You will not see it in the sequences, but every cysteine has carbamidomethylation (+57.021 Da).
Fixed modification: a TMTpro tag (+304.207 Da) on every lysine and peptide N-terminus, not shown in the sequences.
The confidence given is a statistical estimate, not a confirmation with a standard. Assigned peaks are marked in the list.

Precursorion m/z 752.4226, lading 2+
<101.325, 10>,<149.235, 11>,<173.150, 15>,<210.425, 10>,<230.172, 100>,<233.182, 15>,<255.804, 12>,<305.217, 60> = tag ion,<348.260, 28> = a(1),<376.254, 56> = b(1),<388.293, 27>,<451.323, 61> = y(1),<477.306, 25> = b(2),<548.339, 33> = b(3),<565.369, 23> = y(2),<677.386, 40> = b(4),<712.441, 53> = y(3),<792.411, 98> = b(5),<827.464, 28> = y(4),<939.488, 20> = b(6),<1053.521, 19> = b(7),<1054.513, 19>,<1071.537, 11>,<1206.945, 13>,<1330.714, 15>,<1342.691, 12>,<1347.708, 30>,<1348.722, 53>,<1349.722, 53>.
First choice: ATAEDFNK, probability 99%
Monoisotopic mass: 1502.8226 Da
Matched intensity: 57%
Bonds covered: 7 of 7
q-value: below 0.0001
Order not fixed by the main ion series: none

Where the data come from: The sample originates from Mus musculus. Experimental condition: material: medial prefrontal cortex. The sample was digested using trypsin. Instrument: Orbitrap Fusion Lumos.